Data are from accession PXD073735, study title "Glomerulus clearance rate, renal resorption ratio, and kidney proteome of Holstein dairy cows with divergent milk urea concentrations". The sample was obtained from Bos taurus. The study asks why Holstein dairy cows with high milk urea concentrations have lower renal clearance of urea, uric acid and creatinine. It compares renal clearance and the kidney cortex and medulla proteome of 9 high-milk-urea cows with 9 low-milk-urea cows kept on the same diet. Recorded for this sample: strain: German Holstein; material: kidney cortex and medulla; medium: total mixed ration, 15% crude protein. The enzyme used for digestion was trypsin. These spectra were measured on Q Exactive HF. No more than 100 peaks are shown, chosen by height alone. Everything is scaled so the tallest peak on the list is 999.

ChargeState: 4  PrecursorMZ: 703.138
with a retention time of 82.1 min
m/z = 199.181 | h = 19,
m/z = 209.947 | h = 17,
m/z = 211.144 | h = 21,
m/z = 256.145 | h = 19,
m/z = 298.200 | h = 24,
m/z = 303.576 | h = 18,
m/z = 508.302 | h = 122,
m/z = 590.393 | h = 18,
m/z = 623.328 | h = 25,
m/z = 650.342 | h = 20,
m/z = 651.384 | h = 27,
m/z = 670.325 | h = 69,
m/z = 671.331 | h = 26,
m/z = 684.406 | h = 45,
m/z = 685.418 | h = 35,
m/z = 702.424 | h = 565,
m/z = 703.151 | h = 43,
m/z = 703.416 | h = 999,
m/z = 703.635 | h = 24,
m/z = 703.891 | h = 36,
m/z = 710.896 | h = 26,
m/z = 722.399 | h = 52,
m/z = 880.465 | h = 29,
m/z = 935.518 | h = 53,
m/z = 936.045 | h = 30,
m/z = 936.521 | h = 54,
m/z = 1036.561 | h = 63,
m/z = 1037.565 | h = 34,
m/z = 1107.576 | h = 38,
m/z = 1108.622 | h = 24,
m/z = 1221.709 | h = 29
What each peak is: y4 (508.302) | int PWSEGL (670.325) | b10 (1036.561) | y9 isotope (936.521) | y9 (935.518) | y6 (722.399) | y11 (1107.576) | b10 isotope (1037.565) | y18^2+ (936.045) | y25^3+ (880.465) | int PLLQAQ (651.384) | int PWSEGL isotope (671.331) | y5 (623.328) | int LP (211.144)
Assignment: GLVPWSEGLPLLQAQLATGGVVDPVHR (confidence 90%)
Calculated monoisotopic mass: 2808.5286 Da; Intensity explained: 25%